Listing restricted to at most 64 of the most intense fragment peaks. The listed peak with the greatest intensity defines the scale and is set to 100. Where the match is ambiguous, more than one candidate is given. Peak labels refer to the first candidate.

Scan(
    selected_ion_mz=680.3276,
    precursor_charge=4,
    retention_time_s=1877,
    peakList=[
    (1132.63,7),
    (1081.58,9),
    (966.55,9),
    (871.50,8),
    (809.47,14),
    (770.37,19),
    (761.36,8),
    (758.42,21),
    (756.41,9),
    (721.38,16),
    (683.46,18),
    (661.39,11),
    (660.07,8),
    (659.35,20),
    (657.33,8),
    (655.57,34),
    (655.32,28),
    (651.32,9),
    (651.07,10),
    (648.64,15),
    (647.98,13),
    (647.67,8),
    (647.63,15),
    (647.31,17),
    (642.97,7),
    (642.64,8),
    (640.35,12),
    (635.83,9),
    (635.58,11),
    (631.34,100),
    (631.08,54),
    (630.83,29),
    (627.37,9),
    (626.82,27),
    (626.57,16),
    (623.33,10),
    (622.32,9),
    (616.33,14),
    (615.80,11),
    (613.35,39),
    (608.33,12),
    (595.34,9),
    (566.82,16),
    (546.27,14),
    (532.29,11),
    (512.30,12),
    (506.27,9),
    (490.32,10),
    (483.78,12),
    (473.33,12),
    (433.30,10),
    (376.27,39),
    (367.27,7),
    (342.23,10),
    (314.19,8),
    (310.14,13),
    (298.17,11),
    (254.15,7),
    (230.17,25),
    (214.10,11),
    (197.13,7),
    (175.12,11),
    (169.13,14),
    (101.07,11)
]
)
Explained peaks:
376.27 → y1 +K[+229.1629]
490.32 → y2 +N
627.37 → y3 +H
314.19 → y3^2
756.41 → y4 +E
966.55 → y6 +PL
483.78 → y6^2
615.80 → y8^2 +PS[+79.9663]
512.30 → b3 +[+229.1629]-GPQ
613.35 → b4 +T
809.47 → b6 +PV
1081.58 → b9 +GSQ
1132.63 → y8-H3PO4
566.82 → y8-H3PO4^2
657.33 → y9-H3PO4^2
770.37 → y11-H3PO4^2
595.34 → b4-H2O
254.15 → int. PVG
101.07 → imm(Q)
230.17 → intact tag
Sequence: [+229.1629]-GPQTPVGSQPET[+79.9663]PS[+79.9663]PLEHNK[+229.1629], probability 98%
Formula: C106[13C]8H184N28[15N]2O42P2; Error: -2.0 ppm; Bonds covered: 10 of 19; Protein: Neurobeachin-like protein 2 (nbeal2, E7FAW3); Residues: 1471-1490; Observed mass: 2717.281 Da; Order not fixed by the main ion series: G1-Q3, P5-V6, G7-Q9, P10-T12, P13-S14, P15-L16

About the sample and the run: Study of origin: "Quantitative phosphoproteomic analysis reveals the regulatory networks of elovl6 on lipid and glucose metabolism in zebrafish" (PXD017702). The sample was sourced from Danio rerio. The sample: material: liver; extract: IMAC phosphopeptide enrichment; tmt mix: wild type and elovl6 knockout livers. Proteins were subjected to digestion with trypsin. The instrument was Q Exactive Plus, and the fragmentation method was HCD.